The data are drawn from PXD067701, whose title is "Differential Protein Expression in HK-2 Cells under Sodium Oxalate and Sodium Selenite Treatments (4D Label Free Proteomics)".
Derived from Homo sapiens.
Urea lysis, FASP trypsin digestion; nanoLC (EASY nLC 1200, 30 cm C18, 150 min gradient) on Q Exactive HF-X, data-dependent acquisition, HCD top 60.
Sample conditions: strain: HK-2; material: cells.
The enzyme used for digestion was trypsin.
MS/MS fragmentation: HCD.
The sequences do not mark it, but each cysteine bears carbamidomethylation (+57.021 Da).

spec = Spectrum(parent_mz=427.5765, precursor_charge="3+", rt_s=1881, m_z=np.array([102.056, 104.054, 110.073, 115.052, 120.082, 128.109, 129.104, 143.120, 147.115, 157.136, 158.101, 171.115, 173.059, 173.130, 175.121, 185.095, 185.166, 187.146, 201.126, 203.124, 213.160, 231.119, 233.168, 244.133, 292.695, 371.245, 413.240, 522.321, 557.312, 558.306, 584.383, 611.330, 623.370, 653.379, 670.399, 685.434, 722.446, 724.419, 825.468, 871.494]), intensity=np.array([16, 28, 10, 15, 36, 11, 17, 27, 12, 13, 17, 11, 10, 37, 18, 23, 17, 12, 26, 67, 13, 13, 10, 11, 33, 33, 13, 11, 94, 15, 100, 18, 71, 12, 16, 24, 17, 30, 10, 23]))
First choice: GGEIVTIAHLDR (prob. 85%)
Elemental formula: C55H93N17O18
Error: +15.0 ppm
Matched intensity: 13%
Backbone bonds with an ion: 5 of 11
Protein's organism: Homo sapiens
Peptide ends: one end was not made by the enzyme
Peaks accounted for: 102.056 is imm(E) | 110.073 is imm(H) | 115.052 is b2 | 175.121 is y1 | 413.240 is y7(2+) | 611.330 is y5 | 724.419 is y6 | 825.468 is y7